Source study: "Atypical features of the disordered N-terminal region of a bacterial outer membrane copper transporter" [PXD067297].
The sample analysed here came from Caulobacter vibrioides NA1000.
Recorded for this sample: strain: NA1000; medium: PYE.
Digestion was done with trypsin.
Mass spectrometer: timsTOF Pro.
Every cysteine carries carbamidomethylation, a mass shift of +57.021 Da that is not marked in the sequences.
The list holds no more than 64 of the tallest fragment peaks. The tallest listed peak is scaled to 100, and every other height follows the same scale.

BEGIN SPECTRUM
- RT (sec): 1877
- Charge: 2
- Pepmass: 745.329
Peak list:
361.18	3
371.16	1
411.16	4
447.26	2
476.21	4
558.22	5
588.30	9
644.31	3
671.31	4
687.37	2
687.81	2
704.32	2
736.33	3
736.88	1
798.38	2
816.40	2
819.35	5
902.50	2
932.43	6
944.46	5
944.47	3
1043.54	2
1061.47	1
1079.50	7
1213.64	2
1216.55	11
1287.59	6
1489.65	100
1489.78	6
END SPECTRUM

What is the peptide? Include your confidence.
DSAHFLDLDDEGR, secure, 99%

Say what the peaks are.
361.18 y3
411.16 b4
476.21 y4
558.22 b5
644.31 y11++
671.31 b6
687.81 y12++
704.32 y6
736.33 precursor-H2O++
819.35 y7
932.43 y8
1061.47 y9-H2O
1079.50 y9
1216.55 y10
1287.59 y11
1489.65 precursor